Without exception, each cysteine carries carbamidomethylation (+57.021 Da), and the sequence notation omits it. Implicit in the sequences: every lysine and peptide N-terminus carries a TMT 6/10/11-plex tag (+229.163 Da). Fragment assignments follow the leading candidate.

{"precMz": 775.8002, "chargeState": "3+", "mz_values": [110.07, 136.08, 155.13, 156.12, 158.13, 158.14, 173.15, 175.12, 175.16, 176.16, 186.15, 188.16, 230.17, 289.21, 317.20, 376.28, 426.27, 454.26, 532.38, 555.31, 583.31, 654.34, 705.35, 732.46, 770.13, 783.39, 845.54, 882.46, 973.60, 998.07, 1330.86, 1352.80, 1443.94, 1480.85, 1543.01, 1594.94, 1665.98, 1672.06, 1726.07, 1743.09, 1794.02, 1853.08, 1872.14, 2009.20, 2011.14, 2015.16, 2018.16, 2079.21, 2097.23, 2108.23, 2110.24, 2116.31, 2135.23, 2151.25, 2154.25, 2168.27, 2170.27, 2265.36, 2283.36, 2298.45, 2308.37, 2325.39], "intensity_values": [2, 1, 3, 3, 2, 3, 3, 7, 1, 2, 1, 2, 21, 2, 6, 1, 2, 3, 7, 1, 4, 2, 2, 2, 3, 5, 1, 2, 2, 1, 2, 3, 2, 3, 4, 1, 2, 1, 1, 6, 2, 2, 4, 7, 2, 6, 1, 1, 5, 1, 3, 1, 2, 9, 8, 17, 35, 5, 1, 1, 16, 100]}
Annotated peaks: 175.12 y1, 532.38 y2, 732.46 y4, 845.54 y5, 973.60 y6, 1330.86 y7, 1443.94 y8, 1543.01 y9, 1672.06 y10, 1743.09 y11, 1872.14 y12, 2009.20 y13, 317.20 b1, 454.26 b2, 583.31 b3, 654.34 b4, 783.39 b5, 882.46 b6, 1352.80 b8, 1480.85 b9, 1794.02 b12, 1726.07 y11-NH3, 289.21 a1, 426.27 a2, 555.31 a3, 770.13 precursor-NH3^3+, 2325.39 precursor, 110.07 imm. H, 230.17 intact tag
Peptide: SHEAEVLKQLAEKR (99%)
PTMs: only the fixed ones
Molecular formula: C94[13C]12H180N25[15N]3O29
Mass error: +0.1 ppm
Share of listed intensity explained: 59%
Bond coverage: 12 of 13
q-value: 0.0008
Organism: Homo sapiens

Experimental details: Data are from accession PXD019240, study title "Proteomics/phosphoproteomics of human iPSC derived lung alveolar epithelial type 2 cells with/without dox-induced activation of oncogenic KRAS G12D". The origin of the sample is Homo sapiens. Protein digestion was performed with trypsin. The data come from Q Exactive HF-X. Charge deconvolution was applied to those fragments whose charge was readable.